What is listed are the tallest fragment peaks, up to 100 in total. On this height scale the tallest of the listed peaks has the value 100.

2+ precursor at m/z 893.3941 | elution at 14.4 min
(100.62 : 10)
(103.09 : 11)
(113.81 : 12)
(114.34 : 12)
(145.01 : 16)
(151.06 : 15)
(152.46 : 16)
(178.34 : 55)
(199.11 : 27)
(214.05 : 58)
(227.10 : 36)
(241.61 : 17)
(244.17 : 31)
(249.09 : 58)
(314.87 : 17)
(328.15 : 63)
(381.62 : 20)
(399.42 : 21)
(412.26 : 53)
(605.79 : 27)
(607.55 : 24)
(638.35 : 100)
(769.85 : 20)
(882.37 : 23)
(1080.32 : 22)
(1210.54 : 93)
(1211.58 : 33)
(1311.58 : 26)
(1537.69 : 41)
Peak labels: internal TP at 199.11, internal PE at 227.10, y2 at 244.17, b2 at 249.09, internal PET at 328.15, y4 at 412.26, y12²⁺ at 605.79, y6 at 638.35, y12 at 1210.54, y15 at 1537.69
Interpretation: TM[Oxidation]PETPTGDSDPQ[Deamidated]PAPK [85%]
Calculated monoisotopic mass: 1784.7775 Da
Precursor error: -2.1 ppm
Matched intensity: 55%
Backbone bonds with an ion: 5 of 16
Observed mass: 1784.774 Da

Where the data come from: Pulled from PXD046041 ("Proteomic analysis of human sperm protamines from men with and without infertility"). The sample was sourced from Homo sapiens. Hypotonic sperm lysis, reduction/alkylation, HCl acid extraction and TCA precipitation of protamines; SDS-PAGE protamine 1/2 bands digested with trypsin, chymotrypsin or elastase; nanoLC C18 30 min gradient, Orbitrap Fusion Lumos data-dependent MS/MS. Recorded for this sample: material: sperm; extract: acid-extracted protamines, gel bands of protamine 1 and 2. The digesting enzyme was trypsin. Acquired on Orbitrap Fusion Lumos.